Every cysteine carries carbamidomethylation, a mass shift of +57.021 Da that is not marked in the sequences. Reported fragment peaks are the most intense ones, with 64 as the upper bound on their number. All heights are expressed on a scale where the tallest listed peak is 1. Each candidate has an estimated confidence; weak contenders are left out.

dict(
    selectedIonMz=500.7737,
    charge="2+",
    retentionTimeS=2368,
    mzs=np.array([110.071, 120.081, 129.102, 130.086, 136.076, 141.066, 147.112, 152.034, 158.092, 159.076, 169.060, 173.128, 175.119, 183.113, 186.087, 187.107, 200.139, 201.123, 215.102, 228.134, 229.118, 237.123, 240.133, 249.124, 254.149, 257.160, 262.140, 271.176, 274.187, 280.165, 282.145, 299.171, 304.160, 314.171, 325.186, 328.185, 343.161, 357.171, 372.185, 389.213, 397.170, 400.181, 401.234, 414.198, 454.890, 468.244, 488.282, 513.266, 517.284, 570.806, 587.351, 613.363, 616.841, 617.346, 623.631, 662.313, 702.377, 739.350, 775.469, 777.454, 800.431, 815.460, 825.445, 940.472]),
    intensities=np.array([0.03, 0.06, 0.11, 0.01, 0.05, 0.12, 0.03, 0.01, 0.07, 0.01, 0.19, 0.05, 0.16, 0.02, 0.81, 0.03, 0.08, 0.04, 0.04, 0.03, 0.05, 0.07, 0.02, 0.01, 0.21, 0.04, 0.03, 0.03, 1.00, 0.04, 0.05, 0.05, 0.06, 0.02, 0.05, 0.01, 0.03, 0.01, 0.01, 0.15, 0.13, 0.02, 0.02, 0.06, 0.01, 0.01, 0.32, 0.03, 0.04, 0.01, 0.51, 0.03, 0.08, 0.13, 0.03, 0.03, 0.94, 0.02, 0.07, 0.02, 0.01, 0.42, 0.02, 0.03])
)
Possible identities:
* ANIDVVDVR (confidence 99%)
Modifications: none
Chemical formula: C42H73N13O15
Calculated mass: 999.5349 Da
Error: -2.1 ppm
Explained intensity: 77%
Taxon: Homo sapiens
Observed mass: 999.533 Da
Residues the ladder does not order: A1-N2
Assigned peaks: a2 (158.09); b2-17 (169.06); y1 (175.12); b2 (186.09); internal DV-28 (187.11); internal NI-28 (200.14); internal ID-28 (201.12); internal DV (215.10); internal NI (228.13); internal ID (229.12); y2-17 (257.16); a3 (271.18); y2 (274.19); b3-17 (282.15); b3 (299.17); internal DVV (314.17); internal IDV (328.19); internal NID (343.16); y3-17 (372.19); y3 (389.21); b4-17 (397.17); b4 (414.20); y4 (488.28); b5 (513.27); y5 (587.35); y6 (702.38); y7 (815.46)

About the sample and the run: The analysed material came from Homo sapiens. The technique used to fragment the peptides was HCD.